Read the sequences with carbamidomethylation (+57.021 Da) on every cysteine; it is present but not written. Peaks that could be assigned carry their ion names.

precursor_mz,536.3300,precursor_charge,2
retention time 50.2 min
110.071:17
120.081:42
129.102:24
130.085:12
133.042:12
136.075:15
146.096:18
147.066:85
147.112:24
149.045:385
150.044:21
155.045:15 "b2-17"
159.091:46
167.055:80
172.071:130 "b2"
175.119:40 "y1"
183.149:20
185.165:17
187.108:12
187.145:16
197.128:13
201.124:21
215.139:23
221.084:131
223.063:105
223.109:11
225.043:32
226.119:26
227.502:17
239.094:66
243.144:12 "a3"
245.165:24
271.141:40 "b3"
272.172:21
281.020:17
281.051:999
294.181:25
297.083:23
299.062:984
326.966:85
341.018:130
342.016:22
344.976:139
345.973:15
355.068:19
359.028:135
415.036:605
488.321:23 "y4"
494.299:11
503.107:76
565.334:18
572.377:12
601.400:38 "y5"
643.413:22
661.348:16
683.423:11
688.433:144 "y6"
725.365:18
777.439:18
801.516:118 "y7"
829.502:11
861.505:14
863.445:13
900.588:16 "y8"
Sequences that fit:
1. GNVLSLSLLR (confidence 90%)
PTMs: none
Molecular formula: C47H86N14O14
Calculated monoisotopic mass: 1070.6448 Da
Precursor error: +0.6 ppm
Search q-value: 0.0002
Protein: alpha-mannosidase (MAN2C1, F1MWT0)
Species: Bos taurus
Neutral mass: 1070.645 Da
Order not fixed by the main ion series: G1-N2, S7-L9

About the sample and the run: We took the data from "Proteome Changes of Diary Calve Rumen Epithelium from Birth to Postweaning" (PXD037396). In terms of species, the sample is from Bos taurus. Sample conditions: strain: Holstein; material: rumen epithelium. Peptides were generated by digestion with trypsin. Instrument: Q Exactive HF, HCD.